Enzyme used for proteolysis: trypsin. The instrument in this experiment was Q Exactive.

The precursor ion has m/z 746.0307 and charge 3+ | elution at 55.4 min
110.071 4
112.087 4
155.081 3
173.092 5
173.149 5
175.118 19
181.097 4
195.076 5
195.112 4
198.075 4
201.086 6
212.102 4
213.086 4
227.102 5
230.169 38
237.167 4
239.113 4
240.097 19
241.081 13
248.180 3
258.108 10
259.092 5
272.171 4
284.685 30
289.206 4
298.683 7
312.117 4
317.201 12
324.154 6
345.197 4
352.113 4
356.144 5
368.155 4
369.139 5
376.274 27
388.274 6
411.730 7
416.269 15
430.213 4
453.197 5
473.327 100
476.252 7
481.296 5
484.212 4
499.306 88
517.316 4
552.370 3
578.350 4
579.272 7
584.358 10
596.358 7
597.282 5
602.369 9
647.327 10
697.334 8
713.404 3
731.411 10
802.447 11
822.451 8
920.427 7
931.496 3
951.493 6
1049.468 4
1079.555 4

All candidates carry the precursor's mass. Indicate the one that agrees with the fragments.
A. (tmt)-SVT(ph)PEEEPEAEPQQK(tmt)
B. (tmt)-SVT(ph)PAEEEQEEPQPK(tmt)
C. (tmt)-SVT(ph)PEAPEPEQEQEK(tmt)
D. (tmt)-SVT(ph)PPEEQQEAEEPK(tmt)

It is D, (tmt)-SVT(ph)PPEEQQEAEEPK(tmt). Ion matches (b and y): 4 for A, 6 for B, 4 for C and 12 for D.

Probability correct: 99%
Peak annotations: 173.092 internal EA-CO | 195.112 internal PP | 201.086 internal EA | 227.102 internal PE | 230.169 intact tag | 237.167 y2^2 | 240.097 internal EQ-H2O | 241.081 internal EE-H2O | 258.108 internal EQ | 259.092 internal EE | 289.206 a1 | 317.201 b1 | 324.154 internal PPE | 356.144 internal PEE | 376.274 y1 | 388.274 a2 | 416.269 b2 | 453.197 internal PPEE | 473.327 y2 | 499.306 b3-H3PO4 | 579.272 b3-H2O | 584.358 y3-H2O | 596.358 b4-H3PO4 | 597.282 b3 | 602.369 y3 | 713.404 y4-H2O | 731.411 y4 | 802.447 y5 | 822.451 b6-H3PO4 | 920.427 b6 | 931.496 y6 | 951.493 b7-H3PO4 | 1049.468 b7 | 1079.555 b8-H3PO4